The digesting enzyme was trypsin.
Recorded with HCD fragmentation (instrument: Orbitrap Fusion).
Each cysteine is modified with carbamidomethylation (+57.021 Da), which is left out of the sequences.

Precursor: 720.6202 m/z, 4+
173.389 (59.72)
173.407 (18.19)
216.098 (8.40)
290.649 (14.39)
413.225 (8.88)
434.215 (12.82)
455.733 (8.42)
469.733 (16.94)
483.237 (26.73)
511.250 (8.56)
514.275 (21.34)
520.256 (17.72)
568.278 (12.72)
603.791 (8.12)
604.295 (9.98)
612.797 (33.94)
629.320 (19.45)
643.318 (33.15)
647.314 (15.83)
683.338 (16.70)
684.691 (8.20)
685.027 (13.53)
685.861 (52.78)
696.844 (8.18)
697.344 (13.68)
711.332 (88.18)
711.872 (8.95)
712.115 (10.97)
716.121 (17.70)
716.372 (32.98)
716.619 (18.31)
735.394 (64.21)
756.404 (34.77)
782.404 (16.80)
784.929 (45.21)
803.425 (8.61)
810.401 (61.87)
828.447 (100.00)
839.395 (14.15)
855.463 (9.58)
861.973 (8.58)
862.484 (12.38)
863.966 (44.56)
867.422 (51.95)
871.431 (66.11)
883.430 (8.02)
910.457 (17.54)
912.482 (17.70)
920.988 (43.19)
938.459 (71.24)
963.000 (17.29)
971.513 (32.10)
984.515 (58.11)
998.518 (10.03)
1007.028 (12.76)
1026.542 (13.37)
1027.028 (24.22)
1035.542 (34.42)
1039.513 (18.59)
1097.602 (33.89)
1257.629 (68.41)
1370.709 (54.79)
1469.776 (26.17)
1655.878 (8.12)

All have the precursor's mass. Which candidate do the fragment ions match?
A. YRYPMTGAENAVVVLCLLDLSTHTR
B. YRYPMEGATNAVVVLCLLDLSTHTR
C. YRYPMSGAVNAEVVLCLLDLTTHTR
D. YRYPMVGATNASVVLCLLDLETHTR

Choice D (YRYPMVGATNASVVLCLLDLETHTR). How many b and y ions does each candidate match? 5 for A, 5 for B, 5 for C and 32 for D.

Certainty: secure, 99%
Explained peaks:
- 216.098: int. TN
- 290.649: b4++
- 413.225: y3+
- 434.215: b7++
- 469.733: b8++
- 483.237: b3+
- 511.250: b9-H2O++
- 514.275: y4+
- 520.256: b9++
- 568.278: b10-H2O++
- 603.791: b11-H2O++
- 604.295: b11-H2O++ isotope
- 612.797: b11++
- 629.320: y10++
- 643.318: y5+
- 647.314: b12-H2O++
- 683.338: a5+
- 685.861: y11++
- 696.844: b13-H2O++
- 697.344: b13-H2O++ isotope
- 711.332: b5+
- 716.121: p-H2O++++
- 716.372: p-NH3++++
- 716.619: p-NH3++++ isotope
- 735.394: y12++
- 756.404: y6+
- 782.404: a6+
- 784.929: y13++
- 810.401: b6+
- 828.447: y14++
- 863.966: y15++
- 867.422: b7+
- 871.431: y7+
- 883.430: b16-NH3++
- 912.482: y16-NH3++
- 920.988: y16++
- 938.459: b8+
- 963.000: y17-NH3++
- 971.513: y17++
- 984.515: y8+
- 998.518: y18-NH3++
- 1007.028: y18++
- 1026.542: y19-H2O++
- 1027.028: y19-NH3++
- 1035.542: y19++
- 1039.513: b9+
- 1097.602: y9+
- 1257.629: y10+
- 1370.709: y11+
- 1469.776: y12+
- 1655.878: y14+